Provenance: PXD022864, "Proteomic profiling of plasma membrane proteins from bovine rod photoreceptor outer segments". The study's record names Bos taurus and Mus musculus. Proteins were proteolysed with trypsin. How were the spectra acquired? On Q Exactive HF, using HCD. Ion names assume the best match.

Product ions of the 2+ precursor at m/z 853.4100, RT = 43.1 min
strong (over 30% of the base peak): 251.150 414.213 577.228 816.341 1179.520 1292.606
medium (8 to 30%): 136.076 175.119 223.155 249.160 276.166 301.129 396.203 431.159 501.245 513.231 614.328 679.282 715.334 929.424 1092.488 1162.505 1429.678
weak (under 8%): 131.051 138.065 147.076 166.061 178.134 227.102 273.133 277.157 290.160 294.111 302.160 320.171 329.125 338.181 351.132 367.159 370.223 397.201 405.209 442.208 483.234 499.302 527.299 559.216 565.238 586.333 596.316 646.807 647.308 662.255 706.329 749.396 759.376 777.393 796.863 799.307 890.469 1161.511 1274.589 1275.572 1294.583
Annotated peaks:
* 175.119 = y1
* 276.166 = y2
* 405.209 = y3
* 565.238 = y4
* 679.282 = y5
* 816.341 = y6
* 929.424 = y7
* 1092.488 = y8
* 1179.520 = y9
* 1292.606 = y10
* 646.807 = y10++
* 715.334 = y11++
* 796.863 = y12++
* 277.157 = b2
* 414.213 = b3
* 527.299 = b4
* 614.328 = b5
* 777.393 = b6
* 890.469 = b7
* 662.255 = y5-NH3
* 799.307 = y6-NH3
* 1161.511 = y9-H2O
* 1274.589 = y10-H2O
* 1275.572 = y10-NH3
* 706.329 = y11-H2O++
* 396.203 = b3-H2O
* 596.316 = b5-H2O
* 759.376 = b6-H2O
* 249.160 = a2
* 499.302 = a4
* 586.333 = a5
* 749.396 = a6
* 223.155 = internal-HL-CO
* 251.150 = internal-HL
* 273.133 = internal-YH-CO
* 301.129 = internal-YH
* 320.171 = internal-HLS-H2O
* 338.181 = internal-HLS
* 501.245 = internal-YHLS
* 136.076 = Y immonium
* 647.308 = y10++ isotope
Rank 1: IYHLSYLHNC[Carbamidomethyl]ETR
ID confidence: near certain, 99%
Theoretical neutral mass: 1704.8042 Da; Mass error: +0.7 ppm; Bonds covered: 12 of 12; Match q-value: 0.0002